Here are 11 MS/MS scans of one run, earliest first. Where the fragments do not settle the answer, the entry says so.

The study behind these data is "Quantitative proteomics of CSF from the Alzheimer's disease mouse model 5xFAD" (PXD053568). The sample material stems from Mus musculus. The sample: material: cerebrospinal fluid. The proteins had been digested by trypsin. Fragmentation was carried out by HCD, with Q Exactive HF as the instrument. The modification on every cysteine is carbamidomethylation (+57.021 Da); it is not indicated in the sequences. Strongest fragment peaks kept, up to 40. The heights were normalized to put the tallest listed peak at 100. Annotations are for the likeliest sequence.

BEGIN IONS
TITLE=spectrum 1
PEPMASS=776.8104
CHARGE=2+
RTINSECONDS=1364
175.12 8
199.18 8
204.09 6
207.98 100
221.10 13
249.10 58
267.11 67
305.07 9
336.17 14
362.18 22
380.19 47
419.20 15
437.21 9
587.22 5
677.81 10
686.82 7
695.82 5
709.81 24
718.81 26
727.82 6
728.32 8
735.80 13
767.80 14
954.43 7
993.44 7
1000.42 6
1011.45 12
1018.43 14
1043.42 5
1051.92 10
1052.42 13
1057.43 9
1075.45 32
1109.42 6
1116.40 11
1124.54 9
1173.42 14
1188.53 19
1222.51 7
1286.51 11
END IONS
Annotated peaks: y1 (175.12); y9 (1116.40); y10 (1173.42); y10++ (587.22); y11 (1286.51); b2 (267.11); b3 (380.19); b4 (437.21); y9-H3PO4 (1018.43); y10-H3PO4 (1075.45); y10-CH4SO (1109.42); y11-H3PO4 (1188.53); y11-CH4SO (1222.51); b2-H2O (249.10); b3-H2O (362.18); b4-H2O (419.20); parent-H3PO4++ (727.82); parent-H2O++ (767.80); parent-H3PO4++ 13C (728.32)
Proposed peptide: EHLGPGS[Phospho]SQEM[Oxidation]ER - very low, 35% / EHLGPGSS[Phospho]QEM[Oxidation]ER - very low, 35% / EHLGP[Oxidation]GS[Phospho]SQEMER - very low, 15%
These differ only in where the modification sits.

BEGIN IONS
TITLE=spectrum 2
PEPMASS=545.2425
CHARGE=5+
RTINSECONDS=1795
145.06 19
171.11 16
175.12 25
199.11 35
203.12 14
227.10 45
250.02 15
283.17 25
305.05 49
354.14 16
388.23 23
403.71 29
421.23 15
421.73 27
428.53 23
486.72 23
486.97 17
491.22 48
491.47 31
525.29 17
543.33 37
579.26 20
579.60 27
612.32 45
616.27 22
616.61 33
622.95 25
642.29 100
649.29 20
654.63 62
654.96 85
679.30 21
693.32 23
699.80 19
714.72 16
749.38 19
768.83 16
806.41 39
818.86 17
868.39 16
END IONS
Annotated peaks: y1 (175.12); y4 (388.23); y5 (525.29); y6 (612.32); y7 (749.38); y11++ (642.29); y11+++ (428.53); y12++ (699.80); y14++ (818.86); y15++ (868.39); y15+++ (579.26); y17+++ (654.63); y22^5 (491.22); a2 (145.06); int(THD) (354.14); int(PEVTHD) (679.30); y15+++ 13C (579.60); y17+++ 13C (654.96)
Proposed peptide: DGPTSSTNPEVTHDPCNYHSHGGVR as its M+1 isotope - fairly high, 90%
Modified residues: only the fixed ones

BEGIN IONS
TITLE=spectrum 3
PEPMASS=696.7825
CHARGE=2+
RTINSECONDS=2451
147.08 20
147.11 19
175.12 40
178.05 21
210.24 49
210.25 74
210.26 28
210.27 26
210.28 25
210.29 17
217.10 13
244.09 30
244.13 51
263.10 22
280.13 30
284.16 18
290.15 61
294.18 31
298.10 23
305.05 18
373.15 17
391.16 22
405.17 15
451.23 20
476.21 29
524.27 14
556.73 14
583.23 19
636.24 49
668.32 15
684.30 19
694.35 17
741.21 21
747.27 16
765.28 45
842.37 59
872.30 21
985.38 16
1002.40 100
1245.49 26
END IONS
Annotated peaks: y1 (147.11); y2 (294.18); y4 (524.27); y5 (684.30); y7 (842.37); y8 (1002.40); y10 (1245.49); b2 (263.10); b3 (391.16); y8-NH3 (985.38); y9-H2O++ (556.73); b3-H2O (373.15)
Proposed peptide: FN[Deamidated]QCGTCTEFK - high, 99%
Modified residues: deamidation on N2

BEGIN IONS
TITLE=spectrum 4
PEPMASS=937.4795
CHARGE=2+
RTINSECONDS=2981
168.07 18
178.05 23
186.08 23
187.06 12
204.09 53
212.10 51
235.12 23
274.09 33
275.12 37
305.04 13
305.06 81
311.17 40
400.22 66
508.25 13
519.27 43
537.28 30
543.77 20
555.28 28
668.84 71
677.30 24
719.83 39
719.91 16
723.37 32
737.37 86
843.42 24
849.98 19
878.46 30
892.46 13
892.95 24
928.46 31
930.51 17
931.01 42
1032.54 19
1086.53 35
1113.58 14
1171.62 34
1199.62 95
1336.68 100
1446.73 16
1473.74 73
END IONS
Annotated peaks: none
Proposed peptide: unknown

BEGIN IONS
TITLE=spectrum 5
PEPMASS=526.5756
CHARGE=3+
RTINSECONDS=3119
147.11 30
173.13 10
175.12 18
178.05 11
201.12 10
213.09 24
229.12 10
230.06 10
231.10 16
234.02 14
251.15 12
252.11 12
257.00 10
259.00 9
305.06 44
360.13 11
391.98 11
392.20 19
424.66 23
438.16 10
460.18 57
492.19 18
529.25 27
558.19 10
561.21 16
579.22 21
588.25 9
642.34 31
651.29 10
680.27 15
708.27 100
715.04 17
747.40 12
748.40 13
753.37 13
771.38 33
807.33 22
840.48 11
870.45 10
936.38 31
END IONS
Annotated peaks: y1 (147.11); y3 (392.20); y4 (529.25); y5 (642.34); y6 (771.38); y7 (870.45); b5 (579.22); b6 (708.27); b7 (807.33); b8 (936.38); y6-H2O (753.37); b4-H2O (492.19); b5-H2O (561.21); a6 (680.27); int(EV-CO) (201.12); int(EV) (229.12); int(LH) (251.15); int(HN) (252.11)
Proposed peptide: M[Oxidation]QSFS[Dehydrated]EVELHNMK - low, 40% / M[Oxidation]QS[Dehydrated]FSEVELHNMK - very low, 25% / M[Oxidation]QSFSE[Dehydrated]VELHNMK - very low, 20%
These differ only in where the modification sits.

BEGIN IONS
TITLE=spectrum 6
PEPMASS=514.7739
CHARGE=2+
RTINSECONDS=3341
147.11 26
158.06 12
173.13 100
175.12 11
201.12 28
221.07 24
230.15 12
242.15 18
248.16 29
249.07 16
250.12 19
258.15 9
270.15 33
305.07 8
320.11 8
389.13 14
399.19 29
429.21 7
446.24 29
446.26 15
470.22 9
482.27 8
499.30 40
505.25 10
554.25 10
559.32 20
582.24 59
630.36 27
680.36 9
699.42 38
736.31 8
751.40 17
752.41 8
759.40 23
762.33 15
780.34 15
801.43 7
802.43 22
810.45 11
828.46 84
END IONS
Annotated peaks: y1 (147.11); y4 (446.24); y5 (559.32); y6 (630.36); y7 (759.40); b3 (270.15); b4 (399.19); b5 (470.22); y2-NH3 (258.15); y4-NH3 (429.21); a3 (242.15)
Proposed peptide: [Formyl]-AGLEAIGNQK - fairly high, 85%
Modified residues: formylation on the N-terminus

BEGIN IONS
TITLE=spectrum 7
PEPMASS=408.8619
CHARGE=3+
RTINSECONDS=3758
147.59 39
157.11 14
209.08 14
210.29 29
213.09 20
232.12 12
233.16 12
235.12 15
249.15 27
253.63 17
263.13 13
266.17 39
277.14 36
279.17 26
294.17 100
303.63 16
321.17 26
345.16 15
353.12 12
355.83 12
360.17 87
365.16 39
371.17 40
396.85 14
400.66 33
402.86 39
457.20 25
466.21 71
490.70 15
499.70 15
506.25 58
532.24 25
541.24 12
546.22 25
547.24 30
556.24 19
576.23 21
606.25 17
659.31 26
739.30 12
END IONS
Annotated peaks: y7++ (499.70); y8++ (556.24); y8+++ (371.17); y1-H2O (157.11); y7-H2O++ (490.70); y8-H2O++ (547.24); parent-H2O+++ (402.86)
Proposed peptide: ILDEQYHIR and a calcium ion in place of two protons (+37.947 Da), position not fixed by the fragments - very low, 35%

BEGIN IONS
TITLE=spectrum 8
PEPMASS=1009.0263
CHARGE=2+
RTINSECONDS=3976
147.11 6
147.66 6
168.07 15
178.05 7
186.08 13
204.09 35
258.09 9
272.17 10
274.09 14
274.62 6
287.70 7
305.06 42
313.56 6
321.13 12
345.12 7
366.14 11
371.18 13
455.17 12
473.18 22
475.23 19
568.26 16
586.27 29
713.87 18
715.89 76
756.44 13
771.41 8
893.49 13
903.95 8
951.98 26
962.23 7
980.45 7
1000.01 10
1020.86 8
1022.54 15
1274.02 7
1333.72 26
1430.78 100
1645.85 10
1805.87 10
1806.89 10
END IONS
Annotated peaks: y2 (272.17); y7 (756.44); y8 (893.49); y9 (1022.54); y12 (1333.72); y13 (1430.78); y13++ (715.89); y15 (1645.85); y17++ (951.98); b3 (371.18); b5 (586.27); y14-NH3++ (771.41); b5-H2O (568.26); parent-NH3++ (1000.01); int(PC) (258.09); int(PCS) (345.12); int(PCSQ) (473.18)
Proposed peptide: IPCSQPPTIEHGSINLPR as its M+1 isotope - high, 99%
Modified residues: only the fixed ones

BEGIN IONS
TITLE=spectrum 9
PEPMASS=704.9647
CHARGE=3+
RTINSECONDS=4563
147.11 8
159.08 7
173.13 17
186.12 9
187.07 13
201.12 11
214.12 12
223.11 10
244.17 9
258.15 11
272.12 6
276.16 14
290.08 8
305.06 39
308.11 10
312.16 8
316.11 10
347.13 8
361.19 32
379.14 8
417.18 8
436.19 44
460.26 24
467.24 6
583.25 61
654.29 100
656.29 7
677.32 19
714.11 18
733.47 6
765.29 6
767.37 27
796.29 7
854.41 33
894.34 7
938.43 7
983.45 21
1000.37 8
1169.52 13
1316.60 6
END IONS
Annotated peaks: y1 (147.11); y2 (276.16); y3 (436.19); y4 (583.25); y5 (654.29); y6 (767.37); y7 (854.41); y8 (983.45); y10 (1169.52); b7 (796.29); y2-H2O (258.15); b3-H2O (347.13); a2 (223.11); int(GE-CO) (159.08); int(SL-CO) (173.13); int(GE) (187.07); int(SL) (201.12); int(PSS) (272.12); int(CE) (290.08); int(CF) (308.11); int(GEE) (316.11); int(AFC) (379.14)
Proposed peptide: YSNPSSCFGEESLAFCEK as its M+1 isotope - high, 99%
Modified residues: only the fixed ones

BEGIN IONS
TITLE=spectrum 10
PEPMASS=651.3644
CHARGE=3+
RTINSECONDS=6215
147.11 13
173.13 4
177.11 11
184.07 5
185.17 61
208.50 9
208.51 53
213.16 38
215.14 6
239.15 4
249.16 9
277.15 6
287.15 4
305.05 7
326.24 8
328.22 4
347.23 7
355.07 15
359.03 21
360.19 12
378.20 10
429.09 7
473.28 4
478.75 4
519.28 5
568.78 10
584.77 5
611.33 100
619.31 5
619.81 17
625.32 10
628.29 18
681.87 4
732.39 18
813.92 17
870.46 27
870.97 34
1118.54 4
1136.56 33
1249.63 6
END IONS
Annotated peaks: y1 (147.11); y3 (347.23); y5 (519.28); y11 (1136.56); y11++ (568.78); y12 (1249.63); y12++ (625.32); y13++ (681.87); y14++ (732.39); y15++ (813.92); y16++ (870.46); b2 (213.16); b3 (326.24); y11-H2O (1118.54); a2 (185.17); int(TI) (215.14); int(LY-CO) (249.16); int(LY) (277.15); int(TIL) (328.22); int(LYT-H2O) (360.19); int(LYT) (378.20); y16++ 13C (870.97)
Proposed peptide: LVLYTILPNGEVVGDTVK and a sodium ion in place of a proton (+21.982 Da), position not fixed by the fragments - fairly high, 90%

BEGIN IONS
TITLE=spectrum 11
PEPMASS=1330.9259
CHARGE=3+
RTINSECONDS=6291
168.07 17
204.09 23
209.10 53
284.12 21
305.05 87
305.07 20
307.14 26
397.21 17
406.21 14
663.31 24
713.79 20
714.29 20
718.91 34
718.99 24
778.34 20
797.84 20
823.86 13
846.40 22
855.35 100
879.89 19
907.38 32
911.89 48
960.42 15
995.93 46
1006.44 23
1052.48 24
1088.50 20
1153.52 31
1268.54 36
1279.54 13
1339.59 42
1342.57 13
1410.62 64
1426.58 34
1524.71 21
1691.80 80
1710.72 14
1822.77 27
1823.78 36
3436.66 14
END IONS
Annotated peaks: b2 (209.10); b11 (1279.54); b12 (1426.58); b12++ (713.79); b14++ (797.84); b15++ (855.35); b16 (1822.77); b16++ (911.89); b17++ (960.42); b18++ (995.93); b19++ (1052.48); int(PAD) (284.12); int(PADL) (397.21); int(KNY) (406.21); b12++ 13C (714.29); b16 13C (1823.78)
Proposed peptide: AHCLSEVEHDTM[Oxidation]PADLPAIAADFVEDQEVCKNYAE - fairly high, 90%
Modified residues: oxidation on M12